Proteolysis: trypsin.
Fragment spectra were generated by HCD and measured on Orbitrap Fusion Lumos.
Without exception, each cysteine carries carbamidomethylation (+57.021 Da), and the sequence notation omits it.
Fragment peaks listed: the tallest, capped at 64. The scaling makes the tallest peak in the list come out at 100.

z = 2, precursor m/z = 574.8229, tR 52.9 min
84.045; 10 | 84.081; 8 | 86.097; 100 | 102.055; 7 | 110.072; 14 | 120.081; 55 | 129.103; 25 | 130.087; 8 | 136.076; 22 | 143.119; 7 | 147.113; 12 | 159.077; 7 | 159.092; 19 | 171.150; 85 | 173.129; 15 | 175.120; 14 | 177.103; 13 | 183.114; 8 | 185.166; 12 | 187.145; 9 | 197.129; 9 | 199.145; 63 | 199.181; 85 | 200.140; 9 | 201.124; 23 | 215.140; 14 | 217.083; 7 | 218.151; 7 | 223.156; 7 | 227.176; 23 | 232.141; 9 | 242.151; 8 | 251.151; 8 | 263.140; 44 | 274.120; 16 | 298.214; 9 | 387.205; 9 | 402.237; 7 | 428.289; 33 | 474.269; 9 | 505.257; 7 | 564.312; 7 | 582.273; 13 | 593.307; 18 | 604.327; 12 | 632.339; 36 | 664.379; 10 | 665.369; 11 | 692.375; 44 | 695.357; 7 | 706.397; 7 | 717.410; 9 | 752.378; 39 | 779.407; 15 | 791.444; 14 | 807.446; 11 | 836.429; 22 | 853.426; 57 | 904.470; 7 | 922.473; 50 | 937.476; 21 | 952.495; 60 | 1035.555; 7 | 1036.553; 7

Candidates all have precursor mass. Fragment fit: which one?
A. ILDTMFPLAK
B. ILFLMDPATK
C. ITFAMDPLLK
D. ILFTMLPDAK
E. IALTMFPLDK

Candidate A: ILDTMFPLAK. The number of matched b and y ions is 8 for A, 4 for B, 3 for C, 5 for D and 3 for E.

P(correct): 0.99
Annotated peaks:
| m/z | ion |
|---|---|
| 147.113 | y_1 |
| 218.151 | y_2 |
| 428.289 | y_4 |
| 706.397 | y_6 |
| 807.446 | y_7 |
| 922.473 | y_8 |
| 1035.555 | y_9 |
| 227.176 | b_2 |
| 129.103 | y_1-H2O |
| 130.087 | y_1-NH3 |
| 200.140 | y_2-H2O |
| 201.124 | y_2-NH3 |
| 904.470 | y_8-H2O |
| 199.181 | a_2 |
| 84.081 | immonium K-NH3 |
| 86.097 | immonium L/I |
| 120.081 | immonium F |
| 1036.553 | y_9 iso1 |
Probable co-eluting peptide: VVVTGIEMFR, 2+, precursor 575.82. Ions: y_1 175.120, b_2 199.145, b_3 298.214, y_4 582.273, y_5 695.357, y_6 752.378, y_7 853.426, y_8 952.495